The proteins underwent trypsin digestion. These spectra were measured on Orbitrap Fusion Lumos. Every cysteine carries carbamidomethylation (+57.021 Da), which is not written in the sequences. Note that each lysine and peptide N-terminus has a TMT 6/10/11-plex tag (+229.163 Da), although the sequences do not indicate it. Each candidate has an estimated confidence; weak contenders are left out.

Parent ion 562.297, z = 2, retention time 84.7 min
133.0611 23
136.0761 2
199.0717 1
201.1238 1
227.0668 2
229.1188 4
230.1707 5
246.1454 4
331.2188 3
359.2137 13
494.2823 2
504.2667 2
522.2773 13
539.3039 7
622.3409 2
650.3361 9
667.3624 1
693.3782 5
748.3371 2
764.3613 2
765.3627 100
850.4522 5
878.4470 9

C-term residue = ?
N = asparagine.

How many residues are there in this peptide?
Residues: 7.

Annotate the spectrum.
y1 +N (133.0611), y2 +L (246.1454), b1 +E (359.2137), b2 +Y (522.2773), b3 +Q (650.3361), b4 +D (765.3627), b5 +L (878.4470), y2-NH3 (229.1188), b2-H2O (504.2667), b4-NH3 (748.3371), a1 (331.2188), a2 (494.2823), a3 (622.3409), a5 (850.4522), imm(Y) (136.0761), cleaved tag (230.1707)

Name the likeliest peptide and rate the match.
EYQDLLN
Match confidence: high

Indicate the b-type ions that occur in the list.
b1, b2, b3, b4 and b5.

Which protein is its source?
Alpha-internexin (Ina, P46660), residues 378 to 384 (shared; other genes: 6).